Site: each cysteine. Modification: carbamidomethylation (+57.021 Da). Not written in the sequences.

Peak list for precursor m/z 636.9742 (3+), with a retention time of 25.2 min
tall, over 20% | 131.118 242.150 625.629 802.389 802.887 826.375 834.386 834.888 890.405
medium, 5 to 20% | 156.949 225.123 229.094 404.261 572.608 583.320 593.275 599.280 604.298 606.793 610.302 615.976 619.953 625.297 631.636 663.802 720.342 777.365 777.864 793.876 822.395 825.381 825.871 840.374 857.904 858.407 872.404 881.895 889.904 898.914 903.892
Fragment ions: 834.89 -> y14++ M+1; 834.39 -> y14++; 802.89 -> y14-CH4SO++ M+1; 242.15 -> b2; 802.39 -> y14-CH4SO++; 826.38 -> y14-NH3++ M+1; 890.41 -> y15-NH3++ M+1; 663.80 -> y11++; 225.12 -> b2-NH3; 822.40 -> y7; 777.86 -> y13++ M+1; 825.87 -> y14-NH3++; 889.90 -> y15-NH3++; 720.34 -> y12++; 777.37 -> y13++; 599.28 -> y15+++; 404.26 -> y3; 825.38 -> y14-H2O++; 583.32 -> b5
Suggested sequence: LQNNIDNM[+15.9949]KDSSEKTR, probability 90%
Modifications: oxidation on M8; Elemental formula: C75H129N25O31S; Error: +0.0 ppm; Matched intensity: 69%; Bond coverage: 7 of 15; Residues the ladder does not order: D6-K9, D10-E13, K14-R16

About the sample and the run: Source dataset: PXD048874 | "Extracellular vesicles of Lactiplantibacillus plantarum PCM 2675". Sample details: organism: Lactiplantibacillus plantarum; strain: PCM 2675; material: extracellular vesicles; medium: MRS agar. Digestion of the proteins employed trypsin. The mass spectrometer used for acquisition was Q Exactive HF.